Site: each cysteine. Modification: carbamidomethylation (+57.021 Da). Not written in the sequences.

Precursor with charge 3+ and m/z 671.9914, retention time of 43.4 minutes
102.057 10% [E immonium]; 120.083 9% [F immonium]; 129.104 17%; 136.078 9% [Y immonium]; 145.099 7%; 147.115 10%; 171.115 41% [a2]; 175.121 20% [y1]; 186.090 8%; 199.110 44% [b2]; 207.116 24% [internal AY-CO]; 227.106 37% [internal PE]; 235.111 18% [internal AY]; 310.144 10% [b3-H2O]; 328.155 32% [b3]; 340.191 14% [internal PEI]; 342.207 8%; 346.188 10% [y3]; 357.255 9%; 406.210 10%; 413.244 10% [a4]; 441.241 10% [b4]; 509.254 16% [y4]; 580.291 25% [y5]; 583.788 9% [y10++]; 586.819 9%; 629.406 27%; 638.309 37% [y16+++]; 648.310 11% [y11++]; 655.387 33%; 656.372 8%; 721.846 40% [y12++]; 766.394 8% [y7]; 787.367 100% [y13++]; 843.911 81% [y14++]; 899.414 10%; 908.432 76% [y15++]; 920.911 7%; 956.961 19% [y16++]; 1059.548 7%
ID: TPEIMFERDESVAYGNR (99%)
Mods: none | Calculated monoisotopic mass: 2012.9262 Da | Precursor error: +13.0 ppm | Explained intensity: 81% | Protein: Ribosome-binding factor A (rbfA, A0A2R8A0H9) | Residues: 88-104 | Order not shown by the fragments: R8-E10, S11-V12, G15-N16

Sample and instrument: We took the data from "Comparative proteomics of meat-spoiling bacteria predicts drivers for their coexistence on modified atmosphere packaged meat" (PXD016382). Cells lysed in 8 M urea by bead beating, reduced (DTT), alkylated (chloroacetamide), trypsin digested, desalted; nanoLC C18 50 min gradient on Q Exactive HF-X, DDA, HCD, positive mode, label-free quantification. Proteins were cut into peptides with trypsin. Instrument = Q Exactive HF-X; fragmentation = HCD.